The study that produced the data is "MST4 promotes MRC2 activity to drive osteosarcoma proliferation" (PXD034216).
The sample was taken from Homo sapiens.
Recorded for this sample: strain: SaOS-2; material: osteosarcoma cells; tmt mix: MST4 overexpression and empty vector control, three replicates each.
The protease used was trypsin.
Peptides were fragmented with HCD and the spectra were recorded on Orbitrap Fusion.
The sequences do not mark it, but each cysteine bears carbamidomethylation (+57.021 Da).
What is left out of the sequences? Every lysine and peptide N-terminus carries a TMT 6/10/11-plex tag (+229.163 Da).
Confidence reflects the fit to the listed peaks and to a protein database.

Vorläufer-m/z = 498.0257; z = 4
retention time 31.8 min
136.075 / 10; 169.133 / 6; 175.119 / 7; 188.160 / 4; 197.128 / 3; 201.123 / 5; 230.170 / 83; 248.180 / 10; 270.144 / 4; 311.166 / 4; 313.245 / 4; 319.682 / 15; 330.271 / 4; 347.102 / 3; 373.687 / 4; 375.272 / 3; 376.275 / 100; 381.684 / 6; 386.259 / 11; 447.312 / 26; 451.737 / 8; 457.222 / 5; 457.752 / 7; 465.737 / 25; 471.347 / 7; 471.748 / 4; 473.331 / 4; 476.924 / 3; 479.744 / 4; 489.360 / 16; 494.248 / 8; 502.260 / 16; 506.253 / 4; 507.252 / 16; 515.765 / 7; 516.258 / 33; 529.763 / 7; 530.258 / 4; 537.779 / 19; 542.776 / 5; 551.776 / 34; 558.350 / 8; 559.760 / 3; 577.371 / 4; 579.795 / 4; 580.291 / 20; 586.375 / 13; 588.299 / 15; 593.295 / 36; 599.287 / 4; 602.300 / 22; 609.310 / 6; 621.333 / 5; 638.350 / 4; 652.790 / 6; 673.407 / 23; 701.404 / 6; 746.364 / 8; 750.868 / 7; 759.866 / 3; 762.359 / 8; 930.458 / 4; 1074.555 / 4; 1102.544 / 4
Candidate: HRDYETATLSD(-h2o)IK
Estimated confidence: 75%
Also possible: HRDYETATLS(-h2o)DIK, 10%
Localization is not certain.
From protein: Alpha-actinin-4 (ACTN4, O43707); Organism: Homo sapiens; Measured neutral mass: 1988.074 Da
Interpreted peaks (best match): 136.08 = imm Y; 201.12 = int(LS); 230.17 = cleaved tag; 311.17 = b(3)-NH3++; 319.68 = b(3)++; 376.28 = y(1); 457.22 = b(5)-NH3++; 465.74 = b(5)++; 471.35 = y(2)-H2O; 489.36 = y(2); 507.25 = b(6)-H2O++; 516.26 = b(6)++; 542.78 = b(7)-H2O++; 551.78 = b(7)++; 586.38 = y(3); 593.30 = b(8)-H2O++; 602.30 = b(8)++; 621.33 = b(3)-NH3; 638.35 = b(3); 673.41 = y(4); 750.87 = b(11)++; 930.46 = b(5); 1074.56 = a(7); 1102.54 = b(7)